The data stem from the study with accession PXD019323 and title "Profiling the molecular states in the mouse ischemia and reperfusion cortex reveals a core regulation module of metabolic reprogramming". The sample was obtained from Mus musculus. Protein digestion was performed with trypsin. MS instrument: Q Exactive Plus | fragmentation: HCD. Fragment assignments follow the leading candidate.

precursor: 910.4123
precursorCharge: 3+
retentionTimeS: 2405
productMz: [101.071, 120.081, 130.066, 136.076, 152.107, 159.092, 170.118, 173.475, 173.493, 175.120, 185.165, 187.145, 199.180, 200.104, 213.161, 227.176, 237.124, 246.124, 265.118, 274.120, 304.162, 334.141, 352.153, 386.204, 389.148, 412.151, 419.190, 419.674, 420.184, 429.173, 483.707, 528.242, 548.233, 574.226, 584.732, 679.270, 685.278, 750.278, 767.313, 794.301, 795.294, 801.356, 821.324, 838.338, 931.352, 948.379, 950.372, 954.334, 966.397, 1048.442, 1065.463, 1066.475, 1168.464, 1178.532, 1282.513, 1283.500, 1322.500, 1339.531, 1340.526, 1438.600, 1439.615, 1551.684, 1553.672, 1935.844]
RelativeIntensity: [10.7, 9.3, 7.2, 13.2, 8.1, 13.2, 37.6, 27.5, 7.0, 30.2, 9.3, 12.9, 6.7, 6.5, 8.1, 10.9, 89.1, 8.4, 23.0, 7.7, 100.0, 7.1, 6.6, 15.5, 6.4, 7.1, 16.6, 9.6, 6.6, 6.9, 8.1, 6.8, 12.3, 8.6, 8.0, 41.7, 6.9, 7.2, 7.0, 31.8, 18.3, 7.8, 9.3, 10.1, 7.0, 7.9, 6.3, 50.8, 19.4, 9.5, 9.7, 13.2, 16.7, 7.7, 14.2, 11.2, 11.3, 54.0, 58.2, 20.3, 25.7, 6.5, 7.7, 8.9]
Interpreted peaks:
101.07 imm. Q
136.08 imm. Y
159.09 imm. W
175.12 y1
185.17 internal VL-CO
199.18 internal LL-CO
200.10 internal AQ
213.16 internal VL
227.18 internal LL
237.12 a2
246.12 internal SW-CO
265.12 b2
274.12 internal SW
304.16 y2
334.14 b3-H2O
352.15 b3
386.20 internal GNK[hydroxyisobutyryl]
389.15 internal SWD
419.19 y3
429.17 internal DNAQ
548.23 y4
584.73 y8++
679.27 y5
750.28 b6-NH3
794.30 y6
838.34 b7
948.38 b8-H2O
954.33 y7
966.40 b8
1048.44 b9-NH3
1065.46 b9
1168.46 y8
1282.51 y9
1322.50 y10-NH3
1339.53 y10
1340.53 y10 13C
1438.60 y11
1439.62 y11 13C
1551.68 y12
Best match: TYSWDNAQVLLVGNK[hydroxyisobutyryl]C[Carbamidomethyl]DMEDER
Est. probability: 90%
Mods: hydroxyisobutyrylation on K15 and carbamidomethylation on C16
Mass error: +1.5 ppm
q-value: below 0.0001
Source protein: Ras-related protein Rab-3A (Rab3a, P63011)
Location: 122-143
Residues the ladder does not order: T1-Y2, W4-A7